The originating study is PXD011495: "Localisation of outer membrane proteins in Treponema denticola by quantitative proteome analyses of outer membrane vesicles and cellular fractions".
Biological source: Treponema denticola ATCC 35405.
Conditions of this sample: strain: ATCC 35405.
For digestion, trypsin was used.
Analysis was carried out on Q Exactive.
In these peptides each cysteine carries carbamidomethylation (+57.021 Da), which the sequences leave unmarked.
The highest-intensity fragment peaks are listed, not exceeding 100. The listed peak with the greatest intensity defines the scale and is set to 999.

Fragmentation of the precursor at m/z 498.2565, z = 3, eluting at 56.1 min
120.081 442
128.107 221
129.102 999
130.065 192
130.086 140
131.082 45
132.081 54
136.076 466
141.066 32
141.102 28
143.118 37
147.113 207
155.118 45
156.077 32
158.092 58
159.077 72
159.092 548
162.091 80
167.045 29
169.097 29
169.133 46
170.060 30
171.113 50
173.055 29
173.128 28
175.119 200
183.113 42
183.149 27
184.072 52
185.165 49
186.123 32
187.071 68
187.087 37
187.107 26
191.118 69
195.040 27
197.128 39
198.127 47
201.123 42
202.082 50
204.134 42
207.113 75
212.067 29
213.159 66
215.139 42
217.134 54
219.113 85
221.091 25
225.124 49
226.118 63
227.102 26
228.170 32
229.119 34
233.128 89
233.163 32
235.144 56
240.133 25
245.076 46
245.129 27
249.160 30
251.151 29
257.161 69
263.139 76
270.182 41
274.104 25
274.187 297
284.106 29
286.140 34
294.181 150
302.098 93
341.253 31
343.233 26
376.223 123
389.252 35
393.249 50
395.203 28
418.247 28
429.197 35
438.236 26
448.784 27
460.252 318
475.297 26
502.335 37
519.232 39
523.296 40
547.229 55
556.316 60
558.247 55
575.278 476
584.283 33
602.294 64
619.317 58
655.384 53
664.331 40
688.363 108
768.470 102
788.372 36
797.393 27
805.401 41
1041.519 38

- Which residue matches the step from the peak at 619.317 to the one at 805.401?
  The step is 186.084; tryptophan (W) has residue mass 186.079 and matches it.

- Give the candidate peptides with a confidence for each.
  KAFASNWIDGEVR
Conf.: 0.99
Other contenders: nothing close

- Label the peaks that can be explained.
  {"175.119": "y1", "274.187": "y2", "460.252": "y4", "575.278": "y5", "688.363": "y6", "418.247": "b4", "619.317": "b6", "805.401": "b7", "158.092": "y1-NH3", "257.161": "y2-NH3", "558.247": "y5-NH3", "183.113": "b2-NH3", "602.294": "b6-NH3", "788.372": "b7-NH3", "286.140": "IDG internal", "302.098": "DGE internal", "120.081": "imm. F", "159.092": "imm. W"}

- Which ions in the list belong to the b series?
  b4, b6 and b7.

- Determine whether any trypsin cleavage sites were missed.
  It contains 1, located after K1.